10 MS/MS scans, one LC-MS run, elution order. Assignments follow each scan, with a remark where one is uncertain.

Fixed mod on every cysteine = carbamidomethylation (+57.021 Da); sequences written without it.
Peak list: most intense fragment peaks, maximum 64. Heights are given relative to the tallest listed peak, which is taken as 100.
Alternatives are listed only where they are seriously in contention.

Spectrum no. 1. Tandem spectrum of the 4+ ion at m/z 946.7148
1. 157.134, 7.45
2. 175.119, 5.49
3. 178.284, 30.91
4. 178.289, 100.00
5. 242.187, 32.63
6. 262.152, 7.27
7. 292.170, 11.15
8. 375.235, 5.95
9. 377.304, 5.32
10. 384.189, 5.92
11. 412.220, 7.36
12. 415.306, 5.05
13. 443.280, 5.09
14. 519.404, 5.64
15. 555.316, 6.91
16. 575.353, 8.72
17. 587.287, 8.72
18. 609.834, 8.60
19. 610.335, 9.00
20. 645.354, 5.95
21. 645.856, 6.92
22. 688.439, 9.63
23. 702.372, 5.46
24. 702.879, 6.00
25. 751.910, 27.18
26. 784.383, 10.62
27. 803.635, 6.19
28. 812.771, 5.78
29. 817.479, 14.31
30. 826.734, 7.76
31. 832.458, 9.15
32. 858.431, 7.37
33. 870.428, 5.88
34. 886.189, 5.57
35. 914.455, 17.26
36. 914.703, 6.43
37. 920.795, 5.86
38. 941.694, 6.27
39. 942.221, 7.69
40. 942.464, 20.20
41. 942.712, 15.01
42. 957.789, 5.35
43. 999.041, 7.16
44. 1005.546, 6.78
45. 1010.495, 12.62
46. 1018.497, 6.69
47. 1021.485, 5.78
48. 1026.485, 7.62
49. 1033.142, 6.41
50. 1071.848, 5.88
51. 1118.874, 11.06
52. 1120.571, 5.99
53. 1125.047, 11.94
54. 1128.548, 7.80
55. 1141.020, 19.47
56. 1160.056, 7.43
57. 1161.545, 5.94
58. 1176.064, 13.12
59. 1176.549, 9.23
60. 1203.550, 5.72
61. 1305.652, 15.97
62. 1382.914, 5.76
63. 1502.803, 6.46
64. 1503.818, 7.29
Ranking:
1) KALHEANAVGQVAGGVPAM[Oxidation]CDGVTQGQDGMELSLLSR via the M+1 peak: strong
Backbone bonds with an ion: 14 of 36; Measured neutral mass: 3782.830 Da (M+1 peak); Residues whose order the peaks leave open: K1-V12, P17-V23, T24-Q25, G26-Q27, G29-M30, S33-L34
Peaks accounted for:
m/z 175.119: y1
m/z 262.152: y2
m/z 375.235: y3
m/z 575.353: y5
m/z 609.834: b12^2
m/z 610.335: b12^2 M+1
m/z 645.354: b13^2
m/z 645.856: b13^2 M+1
m/z 688.439: y6
m/z 702.372: b15^2
m/z 702.879: b15^2 M+1
m/z 751.910: b16^2
m/z 817.479: y7
m/z 826.734: b25^3
m/z 1005.546: y9
m/z 1120.571: y10
m/z 1125.047: b23^2
m/z 1141.020: y21^2
m/z 1305.652: y12
m/z 1502.803: b16
m/z 1503.818: b16 M+1

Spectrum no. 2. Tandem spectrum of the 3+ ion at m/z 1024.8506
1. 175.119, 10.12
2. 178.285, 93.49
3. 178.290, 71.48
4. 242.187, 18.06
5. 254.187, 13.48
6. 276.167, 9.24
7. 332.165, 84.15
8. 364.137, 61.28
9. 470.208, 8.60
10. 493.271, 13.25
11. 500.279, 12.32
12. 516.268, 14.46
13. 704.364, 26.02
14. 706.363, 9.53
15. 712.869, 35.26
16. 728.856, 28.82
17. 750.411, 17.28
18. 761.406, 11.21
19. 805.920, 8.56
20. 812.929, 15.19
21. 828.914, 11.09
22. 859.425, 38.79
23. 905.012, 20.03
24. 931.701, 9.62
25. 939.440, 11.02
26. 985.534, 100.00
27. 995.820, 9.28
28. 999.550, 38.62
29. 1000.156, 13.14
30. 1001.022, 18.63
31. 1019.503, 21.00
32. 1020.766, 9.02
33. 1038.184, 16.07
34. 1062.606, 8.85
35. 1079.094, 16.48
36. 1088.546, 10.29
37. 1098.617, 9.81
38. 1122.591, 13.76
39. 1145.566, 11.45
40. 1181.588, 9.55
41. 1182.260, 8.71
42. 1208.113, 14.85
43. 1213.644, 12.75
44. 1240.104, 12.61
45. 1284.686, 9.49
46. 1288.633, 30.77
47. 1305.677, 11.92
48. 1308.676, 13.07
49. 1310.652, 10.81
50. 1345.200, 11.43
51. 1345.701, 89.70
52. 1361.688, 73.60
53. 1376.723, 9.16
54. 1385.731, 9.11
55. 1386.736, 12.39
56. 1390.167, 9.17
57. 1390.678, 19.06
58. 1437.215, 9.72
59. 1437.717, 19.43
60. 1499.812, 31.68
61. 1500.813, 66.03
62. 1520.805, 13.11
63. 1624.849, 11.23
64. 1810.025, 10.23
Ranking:
1) AQEESLGDNKPADDLLNLEGVDRDLAFK: weak
2) VSGNSPVIFDVTHALQCRDPFGAASGGRR via the M+1 peak: very weak
Measured neutral mass: 3071.530 Da
Peaks accounted for, assuming the first:
m/z 1001.022: y18^2
m/z 1208.113: y22^2
m/z 1376.723: y12
m/z 1390.167: b26^2
m/z 1390.678: b26^2 M+1
m/z 1437.215: y26^2
m/z 1437.717: y26^2 M+1

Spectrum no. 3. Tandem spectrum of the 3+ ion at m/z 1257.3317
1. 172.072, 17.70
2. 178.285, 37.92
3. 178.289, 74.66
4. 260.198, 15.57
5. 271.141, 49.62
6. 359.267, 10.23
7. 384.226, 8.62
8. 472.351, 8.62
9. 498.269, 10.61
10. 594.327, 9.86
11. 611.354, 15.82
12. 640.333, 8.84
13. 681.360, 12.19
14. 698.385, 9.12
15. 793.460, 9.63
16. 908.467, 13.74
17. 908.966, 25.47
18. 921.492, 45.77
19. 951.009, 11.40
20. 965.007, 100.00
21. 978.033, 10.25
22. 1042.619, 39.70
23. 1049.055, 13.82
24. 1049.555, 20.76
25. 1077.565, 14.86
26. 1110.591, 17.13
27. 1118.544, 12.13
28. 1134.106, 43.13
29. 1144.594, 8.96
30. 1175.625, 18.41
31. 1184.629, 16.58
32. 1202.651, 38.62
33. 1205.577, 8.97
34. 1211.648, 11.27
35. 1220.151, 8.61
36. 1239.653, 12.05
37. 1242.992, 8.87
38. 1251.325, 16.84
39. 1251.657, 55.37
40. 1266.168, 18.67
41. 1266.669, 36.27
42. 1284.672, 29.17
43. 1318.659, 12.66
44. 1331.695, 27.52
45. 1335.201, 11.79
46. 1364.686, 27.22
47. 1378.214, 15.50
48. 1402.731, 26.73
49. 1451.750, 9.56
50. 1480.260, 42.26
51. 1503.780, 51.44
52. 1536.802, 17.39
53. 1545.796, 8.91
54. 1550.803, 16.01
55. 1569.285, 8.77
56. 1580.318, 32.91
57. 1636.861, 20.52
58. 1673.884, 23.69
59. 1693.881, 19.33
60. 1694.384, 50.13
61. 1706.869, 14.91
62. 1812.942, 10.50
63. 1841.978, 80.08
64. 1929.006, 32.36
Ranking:
1) GNVINLSLGFSHPVDHQLPAGITAECPTQTE[Methyl]IVLK: strong
Backbone bonds with an ion: 23 of 34; Measured neutral mass: 3768.973 Da; Residues whose order the peaks leave open: G1-N2, S11-H12, P13-D15, H16-Q17, P19-A20, P27-E31, L34-K35
Peaks accounted for:
m/z 172.072: b2
m/z 260.198: y2
m/z 271.141: b3
m/z 359.267: y3
m/z 384.226: b4
m/z 472.351: y4
m/z 498.269: b5
m/z 594.327: b6-17
m/z 611.354: b6
m/z 681.360: b7-17
m/z 698.385: b7
m/z 793.460: b8-18
m/z 908.467: b17^2
m/z 908.966: b17^2 M+1
m/z 921.492: y17^2
m/z 965.007: b18^2
m/z 978.033: y18^2
m/z 1042.619: y9
m/z 1049.055: b20^2
m/z 1049.555: b20^2 M+1
m/z 1077.565: b21^2
m/z 1110.591: y20^2
m/z 1134.106: b22^2
m/z 1175.625: b23-18^2
m/z 1184.629: b23^2
m/z 1202.651: y10
m/z 1220.151: b24^2
m/z 1239.653: b12
m/z 1251.325: precursor-18^3
m/z 1251.657: precursor-17^3
m/z 1266.168: y23^2
m/z 1266.669: y23^2 M+1
m/z 1284.672: b25^2
m/z 1331.695: y11
m/z 1364.686: b26^2
m/z 1378.214: y25^2
m/z 1402.731: y12
m/z 1451.750: y26^2
m/z 1480.260: y27^2
m/z 1503.780: y13
m/z 1536.802: y28^2
m/z 1550.803: b15
m/z 1569.285: b30-18^2
m/z 1580.318: y29^2
m/z 1636.861: y30^2
m/z 1673.884: y15
m/z 1693.881: y31^2
m/z 1694.384: y31^2 M+1
m/z 1841.978: y17
m/z 1929.006: b18

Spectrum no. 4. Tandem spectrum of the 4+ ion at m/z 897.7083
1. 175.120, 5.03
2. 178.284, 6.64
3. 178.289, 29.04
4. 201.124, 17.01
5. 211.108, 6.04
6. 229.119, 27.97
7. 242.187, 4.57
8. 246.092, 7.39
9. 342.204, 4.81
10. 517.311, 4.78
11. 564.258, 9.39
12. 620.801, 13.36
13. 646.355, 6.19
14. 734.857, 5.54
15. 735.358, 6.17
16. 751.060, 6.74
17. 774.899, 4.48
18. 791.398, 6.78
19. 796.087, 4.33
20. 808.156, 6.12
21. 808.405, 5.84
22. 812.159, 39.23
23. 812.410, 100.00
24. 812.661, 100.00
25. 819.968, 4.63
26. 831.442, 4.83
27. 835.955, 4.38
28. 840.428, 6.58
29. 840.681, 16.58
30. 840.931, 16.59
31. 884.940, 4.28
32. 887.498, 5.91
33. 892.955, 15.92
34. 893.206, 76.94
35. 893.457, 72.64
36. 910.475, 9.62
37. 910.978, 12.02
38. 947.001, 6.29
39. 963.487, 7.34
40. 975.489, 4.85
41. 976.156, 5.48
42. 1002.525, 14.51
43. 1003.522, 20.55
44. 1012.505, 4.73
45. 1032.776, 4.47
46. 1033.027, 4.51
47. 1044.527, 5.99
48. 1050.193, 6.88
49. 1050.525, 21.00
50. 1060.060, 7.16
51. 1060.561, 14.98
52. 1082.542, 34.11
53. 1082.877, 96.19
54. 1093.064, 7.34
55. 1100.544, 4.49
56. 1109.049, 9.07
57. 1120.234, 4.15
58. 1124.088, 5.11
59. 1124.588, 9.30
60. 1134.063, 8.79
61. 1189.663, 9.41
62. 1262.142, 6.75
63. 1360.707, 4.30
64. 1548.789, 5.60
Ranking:
1) EVLPPQH[Oxidation]NCLHQLWSALSTTEKDQLEQITR: very weak
2) EVLP[Oxidation]PQHNCLHQLWSALSTTEKDQLEQITR: very weak
3) EVLPP[Oxidation]QHNCLHQLWSALSTTEKDQLEQITR: very weak
4) EVLPPQHNCLH[Oxidation]QLWSALSTTEKDQLEQITR: very weak
Measured neutral mass: 3586.804 Da
Peaks accounted for, assuming the first:
m/z 175.120: y1
m/z 201.124: a2
m/z 211.108: b2-18
m/z 229.119: b2
m/z 342.204: b3
m/z 517.311: y4
m/z 646.355: y5
m/z 735.358: b12^2
m/z 774.899: y13^2
m/z 812.410: y27^4
m/z 812.661: y27^4 M+1
m/z 831.442: y14^2
m/z 840.681: y28^4
m/z 840.931: y28^4 M+1
m/z 884.940: b14^2
m/z 887.498: y7
m/z 893.206: precursor-18^4
m/z 893.457: precursor-17^4
m/z 910.475: y16^2
m/z 910.978: y16^2 M+1
m/z 975.489: y24^3
m/z 1002.525: y8
m/z 1003.522: y17^2
m/z 1050.525: y26^3
m/z 1060.060: y18^2
m/z 1060.561: y18^2 M+1
m/z 1082.877: y27^3
m/z 1124.088: y19^2
m/z 1124.588: y19^2 M+1
m/z 1360.707: y11
m/z 1548.789: y13

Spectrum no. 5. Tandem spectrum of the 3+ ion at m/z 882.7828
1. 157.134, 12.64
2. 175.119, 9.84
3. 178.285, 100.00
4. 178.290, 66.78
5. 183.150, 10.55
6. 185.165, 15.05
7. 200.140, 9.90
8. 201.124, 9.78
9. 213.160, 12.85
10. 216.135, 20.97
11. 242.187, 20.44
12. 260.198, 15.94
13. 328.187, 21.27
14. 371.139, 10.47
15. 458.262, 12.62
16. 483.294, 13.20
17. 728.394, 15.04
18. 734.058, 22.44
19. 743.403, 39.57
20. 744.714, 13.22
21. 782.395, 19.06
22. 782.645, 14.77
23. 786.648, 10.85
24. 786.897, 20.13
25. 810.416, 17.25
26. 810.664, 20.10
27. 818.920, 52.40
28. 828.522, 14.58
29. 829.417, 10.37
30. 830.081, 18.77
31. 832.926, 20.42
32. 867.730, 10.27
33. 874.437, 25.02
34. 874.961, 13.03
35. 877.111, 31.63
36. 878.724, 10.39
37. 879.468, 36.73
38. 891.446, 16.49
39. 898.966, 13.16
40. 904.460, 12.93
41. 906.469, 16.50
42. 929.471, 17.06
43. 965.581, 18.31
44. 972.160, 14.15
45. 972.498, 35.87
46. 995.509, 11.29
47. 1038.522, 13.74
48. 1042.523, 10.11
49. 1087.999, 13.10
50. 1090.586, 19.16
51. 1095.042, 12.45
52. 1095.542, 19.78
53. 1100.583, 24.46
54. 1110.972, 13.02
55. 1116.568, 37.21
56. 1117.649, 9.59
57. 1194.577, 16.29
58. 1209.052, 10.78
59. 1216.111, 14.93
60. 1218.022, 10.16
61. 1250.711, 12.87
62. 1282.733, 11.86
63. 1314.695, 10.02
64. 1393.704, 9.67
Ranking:
1) SKLENMFANMTEGEVHE[Methyl]VNIVLK: weak
Measured neutral mass: 2645.327 Da
Peaks accounted for:
m/z 216.135: b2
m/z 242.187: y2-18
m/z 260.198: y2
m/z 458.262: b4
m/z 483.294: y8^2
m/z 828.522: y7
m/z 877.111: precursor-17^3
m/z 898.966: y16^2
m/z 965.581: y8
m/z 972.498: y17^2
m/z 1087.999: b19^2
m/z 1095.042: y19^2
m/z 1095.542: y19^2 M+1
m/z 1216.111: y21^2
m/z 1250.711: y11

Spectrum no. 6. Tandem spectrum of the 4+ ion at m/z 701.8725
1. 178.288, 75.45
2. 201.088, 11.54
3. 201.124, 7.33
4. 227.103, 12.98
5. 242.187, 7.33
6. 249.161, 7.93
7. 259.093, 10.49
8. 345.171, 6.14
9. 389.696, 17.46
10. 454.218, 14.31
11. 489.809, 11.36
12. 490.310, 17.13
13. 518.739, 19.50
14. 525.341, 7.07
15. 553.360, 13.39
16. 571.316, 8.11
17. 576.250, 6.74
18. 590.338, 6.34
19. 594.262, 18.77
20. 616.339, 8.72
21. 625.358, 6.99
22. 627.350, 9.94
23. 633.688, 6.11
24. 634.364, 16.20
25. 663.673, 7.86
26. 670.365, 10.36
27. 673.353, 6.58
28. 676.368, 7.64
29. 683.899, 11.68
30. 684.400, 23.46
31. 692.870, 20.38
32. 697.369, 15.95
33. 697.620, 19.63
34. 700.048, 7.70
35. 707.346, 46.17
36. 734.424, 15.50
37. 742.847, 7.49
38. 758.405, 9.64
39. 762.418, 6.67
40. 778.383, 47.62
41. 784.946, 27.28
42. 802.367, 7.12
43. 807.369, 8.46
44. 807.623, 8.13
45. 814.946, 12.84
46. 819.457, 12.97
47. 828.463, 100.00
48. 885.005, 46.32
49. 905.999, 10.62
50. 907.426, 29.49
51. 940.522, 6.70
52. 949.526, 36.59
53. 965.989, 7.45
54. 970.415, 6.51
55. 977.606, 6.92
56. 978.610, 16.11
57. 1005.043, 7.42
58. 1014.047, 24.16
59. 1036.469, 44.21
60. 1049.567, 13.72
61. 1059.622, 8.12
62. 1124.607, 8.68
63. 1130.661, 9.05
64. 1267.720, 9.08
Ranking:
1) M[Oxidation]IYS[Dehydrated]TLAEELSTTVHALALHTYTIK: weak
2) M[Oxidation]IYST[Dehydrated]LAEELSTTVHALALHTYTIK: weak
Measured neutral mass: 2803.461 Da
Peaks accounted for, assuming the first:
m/z 201.088: int. AE
m/z 201.124: int. LS
m/z 242.187: y2-18
m/z 259.093: int. EE
m/z 576.250: b5-18
m/z 590.338: y16^3
m/z 594.262: b5
m/z 625.358: y5
m/z 634.364: y11^2
m/z 676.368: y18^3
m/z 683.899: y12^2
m/z 697.369: precursor-18^4
m/z 697.620: precursor-17^4
m/z 700.048: y19^3
m/z 707.346: b6
m/z 734.424: y13^2
m/z 762.418: y6
m/z 778.383: b7
m/z 784.946: y14^2
m/z 819.457: y15-18^2
m/z 828.463: y15^2
m/z 885.005: y16^2
m/z 907.426: b8
m/z 940.522: y17-18^2
m/z 949.526: y17^2
m/z 1005.043: y18-18^2
m/z 1014.047: y18^2
m/z 1036.469: b9
m/z 1049.567: y19^2
m/z 1059.622: y9
m/z 1130.661: y10
m/z 1267.720: y11

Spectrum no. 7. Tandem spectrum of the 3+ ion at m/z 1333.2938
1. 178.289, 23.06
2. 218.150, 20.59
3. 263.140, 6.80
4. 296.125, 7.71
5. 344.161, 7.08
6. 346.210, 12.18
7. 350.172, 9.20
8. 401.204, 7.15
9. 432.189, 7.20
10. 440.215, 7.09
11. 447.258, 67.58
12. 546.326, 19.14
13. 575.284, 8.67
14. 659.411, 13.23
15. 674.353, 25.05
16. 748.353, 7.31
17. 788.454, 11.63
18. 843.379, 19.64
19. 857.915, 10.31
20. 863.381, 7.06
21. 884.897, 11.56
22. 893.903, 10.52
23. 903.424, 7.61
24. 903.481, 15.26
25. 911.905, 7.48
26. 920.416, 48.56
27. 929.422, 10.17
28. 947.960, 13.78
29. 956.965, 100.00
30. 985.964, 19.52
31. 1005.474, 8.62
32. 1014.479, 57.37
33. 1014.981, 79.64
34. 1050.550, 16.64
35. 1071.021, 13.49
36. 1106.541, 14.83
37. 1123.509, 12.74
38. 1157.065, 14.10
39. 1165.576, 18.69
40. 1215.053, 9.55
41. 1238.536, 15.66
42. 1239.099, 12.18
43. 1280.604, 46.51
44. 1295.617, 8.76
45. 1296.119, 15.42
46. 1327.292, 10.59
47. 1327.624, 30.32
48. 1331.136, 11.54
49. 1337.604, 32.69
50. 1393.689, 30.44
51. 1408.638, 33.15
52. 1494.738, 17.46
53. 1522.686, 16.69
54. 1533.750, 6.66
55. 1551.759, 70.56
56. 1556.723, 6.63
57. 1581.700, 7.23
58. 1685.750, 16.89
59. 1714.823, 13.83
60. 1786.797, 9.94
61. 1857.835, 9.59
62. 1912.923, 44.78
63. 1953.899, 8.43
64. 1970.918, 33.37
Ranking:
1) AFEHTAAYDSMIANYFGSM[Oxidation]VPAYHGESKEAAGRFPR via the M+3 peak: weak
Measured neutral mass: 3996.860 Da (M+3 peak)
Peaks accounted for:
m/z 843.379: b15^2
m/z 1337.604: b12
m/z 1408.638: b13
m/z 1522.686: b14
m/z 1685.750: b15
m/z 1953.899: y35-17^2

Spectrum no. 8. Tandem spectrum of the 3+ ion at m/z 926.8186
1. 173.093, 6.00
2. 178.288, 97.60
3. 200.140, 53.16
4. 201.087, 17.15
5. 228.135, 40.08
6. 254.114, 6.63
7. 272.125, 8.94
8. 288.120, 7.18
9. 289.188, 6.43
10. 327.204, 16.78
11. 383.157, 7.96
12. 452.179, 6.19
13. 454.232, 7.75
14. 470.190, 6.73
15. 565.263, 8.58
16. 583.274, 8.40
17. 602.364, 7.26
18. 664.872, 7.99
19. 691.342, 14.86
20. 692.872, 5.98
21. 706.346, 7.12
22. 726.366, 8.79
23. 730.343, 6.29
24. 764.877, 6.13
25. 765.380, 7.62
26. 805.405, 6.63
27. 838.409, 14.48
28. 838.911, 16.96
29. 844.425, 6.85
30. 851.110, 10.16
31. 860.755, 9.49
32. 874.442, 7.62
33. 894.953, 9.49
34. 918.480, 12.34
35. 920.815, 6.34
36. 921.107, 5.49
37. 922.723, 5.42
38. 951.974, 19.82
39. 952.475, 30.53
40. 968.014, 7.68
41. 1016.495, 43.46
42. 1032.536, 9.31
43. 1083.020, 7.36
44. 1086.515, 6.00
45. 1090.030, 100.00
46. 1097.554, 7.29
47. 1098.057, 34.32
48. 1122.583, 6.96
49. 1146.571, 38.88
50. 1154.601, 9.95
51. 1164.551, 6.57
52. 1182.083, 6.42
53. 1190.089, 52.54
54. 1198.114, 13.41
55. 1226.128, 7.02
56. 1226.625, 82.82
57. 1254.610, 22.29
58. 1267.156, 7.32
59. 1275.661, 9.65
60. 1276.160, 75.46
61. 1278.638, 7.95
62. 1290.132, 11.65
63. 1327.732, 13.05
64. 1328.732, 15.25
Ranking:
1) NIVGSLMEVGAHN[Deamidated]QPESWIAELLAAK: weak
2) NIVGSLMEVGAHNQ[Deamidated]PESWIAELLAAK: very weak
Measured neutral mass: 2777.434 Da
Peaks accounted for, assuming the first:
m/z 200.140: a2
m/z 228.135: b2
m/z 289.188: y3
m/z 327.204: b3
m/z 454.232: b5-17
m/z 470.190: int. N[Deamidated]QPE
m/z 726.366: b14^2
m/z 844.425: b8
m/z 851.110: y24^3
m/z 918.480: y17^2
m/z 920.815: precursor-18^3
m/z 968.014: y18^2
m/z 1032.536: y19^2
m/z 1098.057: y20^2
m/z 1154.601: y21^2
m/z 1198.114: y22^2
m/z 1226.625: y23^2
m/z 1267.156: y24-18^2
m/z 1276.160: y24^2
m/z 1327.732: y12
m/z 1328.732: y12 M+1

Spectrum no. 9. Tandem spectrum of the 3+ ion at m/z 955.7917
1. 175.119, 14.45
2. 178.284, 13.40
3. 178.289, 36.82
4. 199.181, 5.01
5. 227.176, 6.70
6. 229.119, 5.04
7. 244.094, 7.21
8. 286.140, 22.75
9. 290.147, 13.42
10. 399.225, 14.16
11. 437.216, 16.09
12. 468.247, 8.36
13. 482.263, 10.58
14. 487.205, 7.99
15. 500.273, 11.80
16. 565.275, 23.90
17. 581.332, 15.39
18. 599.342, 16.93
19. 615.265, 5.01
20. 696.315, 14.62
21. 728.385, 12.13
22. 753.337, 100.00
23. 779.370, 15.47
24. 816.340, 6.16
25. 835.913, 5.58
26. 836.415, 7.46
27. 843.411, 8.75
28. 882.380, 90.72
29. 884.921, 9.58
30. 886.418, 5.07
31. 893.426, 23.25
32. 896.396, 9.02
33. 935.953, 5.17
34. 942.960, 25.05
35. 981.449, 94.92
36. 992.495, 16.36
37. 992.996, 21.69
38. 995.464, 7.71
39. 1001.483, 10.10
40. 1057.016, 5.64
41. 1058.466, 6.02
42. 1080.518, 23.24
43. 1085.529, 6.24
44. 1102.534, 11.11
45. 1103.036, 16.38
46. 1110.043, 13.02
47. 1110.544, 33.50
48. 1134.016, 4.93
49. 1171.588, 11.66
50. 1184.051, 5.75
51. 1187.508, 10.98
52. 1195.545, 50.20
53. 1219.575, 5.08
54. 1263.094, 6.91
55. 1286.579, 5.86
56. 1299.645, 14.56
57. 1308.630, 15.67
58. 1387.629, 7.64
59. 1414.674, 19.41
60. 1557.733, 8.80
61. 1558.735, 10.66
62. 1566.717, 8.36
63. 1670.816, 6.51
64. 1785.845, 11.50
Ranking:
1) EGVITVEDGTGLQDE[Methyl]LDVVEGMQFDR: moderate
2) EGVITVEDGTGLQD[Methyl]ELDVVEGMQFDR: very weak
Measured neutral mass: 2864.353 Da
Peaks accounted for, assuming the first:
m/z 175.119: y1
m/z 229.119: int. VE
m/z 244.094: int. QD
m/z 286.140: b3
m/z 290.147: y2
m/z 399.225: b4
m/z 437.216: y3
m/z 482.263: b5-18
m/z 487.205: int. DE[Methyl]LD
m/z 500.273: b5
m/z 565.275: y4
m/z 581.332: b6-18
m/z 599.342: b6
m/z 696.315: y5
m/z 728.385: b7
m/z 753.337: y6
m/z 843.411: b8
m/z 882.380: y7
m/z 981.449: y8
m/z 1001.483: b10
m/z 1080.518: y9
m/z 1134.016: y20^2
m/z 1171.588: b12
m/z 1195.545: y10
m/z 1299.645: b13
m/z 1308.630: y11
m/z 1414.674: b14
m/z 1557.733: b15
m/z 1558.735: b15 M+1
m/z 1566.717: y13
m/z 1670.816: b16
m/z 1785.845: b17

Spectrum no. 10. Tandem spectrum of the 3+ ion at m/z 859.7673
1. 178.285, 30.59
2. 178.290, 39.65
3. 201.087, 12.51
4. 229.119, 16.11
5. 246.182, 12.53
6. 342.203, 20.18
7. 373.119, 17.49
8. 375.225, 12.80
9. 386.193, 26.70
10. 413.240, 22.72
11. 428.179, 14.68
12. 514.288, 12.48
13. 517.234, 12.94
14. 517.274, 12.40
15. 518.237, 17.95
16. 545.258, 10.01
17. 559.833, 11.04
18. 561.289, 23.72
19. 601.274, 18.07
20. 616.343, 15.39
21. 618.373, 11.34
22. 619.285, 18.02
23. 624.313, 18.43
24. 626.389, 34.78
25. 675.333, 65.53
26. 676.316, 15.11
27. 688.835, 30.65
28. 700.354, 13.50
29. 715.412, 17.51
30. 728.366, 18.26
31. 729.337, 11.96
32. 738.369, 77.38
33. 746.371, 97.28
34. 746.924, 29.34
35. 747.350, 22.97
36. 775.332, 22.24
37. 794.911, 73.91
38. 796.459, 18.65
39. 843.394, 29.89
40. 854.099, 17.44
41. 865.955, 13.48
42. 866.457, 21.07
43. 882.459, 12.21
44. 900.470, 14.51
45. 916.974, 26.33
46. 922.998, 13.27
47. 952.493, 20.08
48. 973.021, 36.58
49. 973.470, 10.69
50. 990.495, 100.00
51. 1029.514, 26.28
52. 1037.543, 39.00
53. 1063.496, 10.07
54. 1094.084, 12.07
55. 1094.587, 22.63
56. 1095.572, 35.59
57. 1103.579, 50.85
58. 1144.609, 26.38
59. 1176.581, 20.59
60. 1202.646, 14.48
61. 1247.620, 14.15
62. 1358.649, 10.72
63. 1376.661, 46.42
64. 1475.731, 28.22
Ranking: unknown
Measured neutral mass: 2576.280 Da

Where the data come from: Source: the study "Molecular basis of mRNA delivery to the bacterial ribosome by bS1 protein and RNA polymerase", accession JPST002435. The sample was obtained from Escherichia coli. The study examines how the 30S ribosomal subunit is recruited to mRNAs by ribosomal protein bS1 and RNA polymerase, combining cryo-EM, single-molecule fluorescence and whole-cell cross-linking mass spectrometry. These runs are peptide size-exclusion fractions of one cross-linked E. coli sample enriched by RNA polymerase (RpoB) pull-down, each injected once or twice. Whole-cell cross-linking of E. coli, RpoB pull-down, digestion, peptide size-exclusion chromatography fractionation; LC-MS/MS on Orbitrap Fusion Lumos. The sample: fraction: peptide SEC fraction 6. Proteolysis: trypsin. These are HCD spectra acquired on Orbitrap Fusion Lumos.